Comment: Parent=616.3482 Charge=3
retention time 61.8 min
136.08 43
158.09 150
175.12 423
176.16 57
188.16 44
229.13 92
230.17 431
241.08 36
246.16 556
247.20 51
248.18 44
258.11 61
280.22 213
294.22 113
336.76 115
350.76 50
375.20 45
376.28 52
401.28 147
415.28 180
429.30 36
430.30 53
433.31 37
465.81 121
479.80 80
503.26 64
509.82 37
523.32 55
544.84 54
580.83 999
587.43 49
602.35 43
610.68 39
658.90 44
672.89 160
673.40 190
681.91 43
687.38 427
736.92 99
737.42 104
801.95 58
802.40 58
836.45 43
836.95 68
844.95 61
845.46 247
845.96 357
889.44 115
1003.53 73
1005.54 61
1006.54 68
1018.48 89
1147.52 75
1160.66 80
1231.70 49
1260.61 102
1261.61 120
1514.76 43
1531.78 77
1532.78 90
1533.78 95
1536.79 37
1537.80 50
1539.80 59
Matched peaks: 175.12 = y1, 246.16 = y2, 375.20 = y3, 503.26 = y4, 687.38 = y6, 802.40 = y7, 889.44 = y8, 1018.48 = y9, 1147.52 = y10, 1260.61 = y11, 587.43 = b1, 294.22 = b1^2, 350.76 = b2^2, 415.28 = b3^2, 479.80 = b4^2, 523.32 = b5^2, 1160.66 = b6, 580.83 = b6^2, 1231.70 = b7, 672.89 = b8^2, 736.92 = b9^2, 158.09 = y1-17, 229.13 = y2-17, 258.11 = internal-QE, 230.17 = cleaved tag, 673.40 = b8^2 13C, 737.42 = b9^2 13C, 1261.61 = y11 13C
Peptide matches:
1. (+229.16)-K(+229.16)LEESDALQEAR: 0.99
Theoretical neutral mass: 1846.0202 Da
Mass error: +1.4 ppm
Bond coverage: 11 of 11
Protein's organism: Mus musculus
Stretches of unproven order: none

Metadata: Sample: Mus musculus. Experimental condition: material: spinal cord, Triton X-100 insoluble fraction; extract: 0.5% Triton X-100 insoluble fraction. The digest was prepared with trypsin. Instrument of acquisition: Orbitrap Fusion Lumos.